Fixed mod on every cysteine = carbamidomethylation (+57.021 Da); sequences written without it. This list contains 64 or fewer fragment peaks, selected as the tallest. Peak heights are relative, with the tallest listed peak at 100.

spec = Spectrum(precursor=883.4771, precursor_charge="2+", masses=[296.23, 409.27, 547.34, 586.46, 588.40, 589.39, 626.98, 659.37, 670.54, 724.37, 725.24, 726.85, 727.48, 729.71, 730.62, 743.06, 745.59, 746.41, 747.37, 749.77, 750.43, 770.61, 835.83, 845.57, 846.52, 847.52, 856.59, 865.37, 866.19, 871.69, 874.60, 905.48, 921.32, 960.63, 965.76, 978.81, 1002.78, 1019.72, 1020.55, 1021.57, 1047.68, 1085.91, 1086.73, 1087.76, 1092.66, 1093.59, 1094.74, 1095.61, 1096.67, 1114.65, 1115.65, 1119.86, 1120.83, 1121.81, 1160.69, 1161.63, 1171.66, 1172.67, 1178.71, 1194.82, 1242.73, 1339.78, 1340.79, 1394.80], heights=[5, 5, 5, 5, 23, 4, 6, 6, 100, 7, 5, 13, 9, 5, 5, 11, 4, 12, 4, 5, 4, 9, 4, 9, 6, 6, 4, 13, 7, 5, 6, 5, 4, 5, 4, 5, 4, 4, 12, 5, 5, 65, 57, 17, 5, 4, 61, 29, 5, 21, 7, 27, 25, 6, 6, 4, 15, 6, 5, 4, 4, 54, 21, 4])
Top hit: ILSLPAGPGDVSAPATSGR
Reliability: secure
Molecular formula: C76H128N22O26
Matched intensity: 46%
Bond coverage: 11 of 18
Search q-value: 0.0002
Organism: Chlamydomonas reinhardtii
Stretches of unproven order: P8-G9, P14-R19
Matched peaks:
* 296.23 = b3-H2O
* 409.27 = b4-H2O
* 586.46 = y13^2+
* 588.40 = y6
* 589.39 = y6 13C
* 659.37 = y7
* 670.54 = y15^2+
* 726.85 = y16^2+
* 746.41 = y8
* 747.37 = y8 13C
* 770.61 = y17^2+
* 845.57 = y9
* 846.52 = y9 13C
* 874.60 = precursor-H2O^2+
* 960.63 = y10
* 1002.78 = b11-H2O
* 1020.55 = b11
* 1021.57 = b11 13C
* 1114.65 = y12
* 1115.65 = y12 13C
* 1160.69 = b13-H2O
* 1161.63 = b13-H2O 13C
* 1171.66 = y13
* 1172.67 = y13 13C
* 1178.71 = b13
* 1242.73 = y14
* 1339.78 = y15
* 1340.79 = y15 13C

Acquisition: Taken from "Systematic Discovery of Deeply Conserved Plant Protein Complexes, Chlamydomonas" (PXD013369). In terms of species, the sample is from Chlamydomonas reinhardtii. Native lysis (liquid N2 grinding, freeze-thaw, NP40 buffer, sonication) or CelLytic PN nuclear extraction; SEC (BioSep-SEC-s4000) or mixed-bed ion exchange (PolyWAX-PolyWAX-PolyCAT); trypsin digestion (SP3 or in solution); C18 desalting; 75 min topspeed CID LC-MS/MS on Orbitrap Fusion or Fusion Lumos. Recorded for this sample: run type: fraction series; strain: UTEX 2337 (cell wall-less); material: whole cells; extract: nuclear extract (CelLytic PN kit); method: size exclusion fractionation (BioSep-SEC-s4000), Orbitrap Fusion; fraction: 27. Enzymatic digestion was performed using trypsin. MS2 resolution: low (0.5 m/z tolerance).